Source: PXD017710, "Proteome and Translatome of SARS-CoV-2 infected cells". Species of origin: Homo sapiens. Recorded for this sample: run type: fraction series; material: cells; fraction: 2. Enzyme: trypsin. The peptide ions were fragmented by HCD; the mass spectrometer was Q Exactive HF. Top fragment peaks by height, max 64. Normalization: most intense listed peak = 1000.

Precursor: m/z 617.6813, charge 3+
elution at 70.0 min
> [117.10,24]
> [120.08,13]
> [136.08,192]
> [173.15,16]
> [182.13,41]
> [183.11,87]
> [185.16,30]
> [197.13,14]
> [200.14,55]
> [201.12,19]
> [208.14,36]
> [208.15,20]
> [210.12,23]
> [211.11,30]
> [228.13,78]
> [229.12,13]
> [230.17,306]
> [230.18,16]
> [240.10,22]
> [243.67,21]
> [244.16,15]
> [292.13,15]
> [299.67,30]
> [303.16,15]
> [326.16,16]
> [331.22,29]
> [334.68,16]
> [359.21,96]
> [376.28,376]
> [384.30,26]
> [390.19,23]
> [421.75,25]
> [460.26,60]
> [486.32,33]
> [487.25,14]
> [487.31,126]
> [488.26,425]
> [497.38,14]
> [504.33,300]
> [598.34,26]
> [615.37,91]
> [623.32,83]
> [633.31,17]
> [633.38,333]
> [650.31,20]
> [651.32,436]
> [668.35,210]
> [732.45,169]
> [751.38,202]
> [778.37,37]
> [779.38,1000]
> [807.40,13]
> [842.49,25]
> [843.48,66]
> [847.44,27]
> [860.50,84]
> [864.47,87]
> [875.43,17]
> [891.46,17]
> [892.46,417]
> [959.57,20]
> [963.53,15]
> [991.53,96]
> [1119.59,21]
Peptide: (+229.16)-EEYQLVQVEQK(+229.16)
Confidence in the match: confident
Intensity explained: 86% | Protein match: Nucleolar RNA helicase 2 (DDX21, Q9NR30) | Protein positions: 545-555 | Protein's organism: Homo sapiens | Neutral mass: 1850.022 Da
Marked peaks:
* 136.08 = imm. Y
* 200.14 = VQ-CO internal
* 201.12 = VE-CO internal
* 211.11 = VE-H2O internal
* 228.13 = VQ internal
* 229.12 = VE internal
* 230.17 = tag ion
* 244.16 = y2-NH3++
* 292.13 = YQ internal
* 331.22 = a1+
* 359.21 = b1+
* 376.28 = y1+
* 421.75 = y5-H2O++
* 460.26 = a2+
* 486.32 = y2-H2O+
* 487.31 = y2-NH3+
* 488.26 = b2+
* 504.33 = y2+
* 615.37 = y3-H2O+
* 623.32 = a3+
* 633.31 = b3-H2O+
* 633.38 = y3+
* 651.32 = b3+
* 732.45 = y4+
* 751.38 = a4+
* 779.38 = b4+
* 842.49 = y5-H2O+
* 843.48 = y5-NH3+
* 860.50 = y5+
* 864.47 = a5+
* 875.43 = b5-NH3+
* 892.46 = b5+
* 959.57 = y6+
* 963.53 = a6+
* 991.53 = b6+
* 1119.59 = b7+